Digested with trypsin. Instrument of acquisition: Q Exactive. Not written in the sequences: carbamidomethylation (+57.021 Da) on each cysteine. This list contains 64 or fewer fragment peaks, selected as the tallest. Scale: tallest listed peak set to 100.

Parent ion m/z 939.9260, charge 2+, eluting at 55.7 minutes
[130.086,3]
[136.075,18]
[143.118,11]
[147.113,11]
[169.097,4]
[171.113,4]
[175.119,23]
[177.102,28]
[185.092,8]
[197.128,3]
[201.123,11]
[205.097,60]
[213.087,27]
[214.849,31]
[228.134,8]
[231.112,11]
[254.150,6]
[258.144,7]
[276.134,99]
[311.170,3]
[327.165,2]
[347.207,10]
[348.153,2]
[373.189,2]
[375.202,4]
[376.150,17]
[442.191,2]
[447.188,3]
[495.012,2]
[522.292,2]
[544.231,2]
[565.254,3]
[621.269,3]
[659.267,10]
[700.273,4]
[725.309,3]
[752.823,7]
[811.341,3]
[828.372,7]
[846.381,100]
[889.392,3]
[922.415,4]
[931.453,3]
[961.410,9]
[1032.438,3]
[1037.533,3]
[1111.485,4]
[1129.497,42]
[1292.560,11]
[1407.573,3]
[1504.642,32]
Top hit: GFAVPDYPADPQTDEEK
Reliability: near certain, 99%
Mods: none
Backbone bonds with an ion: 11 of 16
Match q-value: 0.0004
Order not shown by the fragments: G1-F2, P11-Q12, T13-E16
Ions assigned: 846.381 y7, 276.134 b3, 205.097 b2, 1129.497 y10, 1504.642 y13, 177.102 a2, 213.087 int PD, 136.075 Imm-Y, 376.150 int PDY, 147.113 y1, 1292.560 y11, 143.118 int AV-CO, 347.207 a4, 659.267 int PDYPAD, 961.410 y8, 185.092 int PD-CO, 752.823 y13 2+, 828.372 y7-H2O, 258.144 y2-H2O, 171.113 int AV, 375.202 b4, 169.097 int PA, 1111.485 y10-H2O, 700.273 int PQTDEE, 447.188 int DYPA, 1407.573 y12, 197.128 int VP, 130.086 y1-NH3, 621.269 y5, 565.254 y10 2+, 1032.438 y9, 327.165 int PQT, 442.191 int DPQT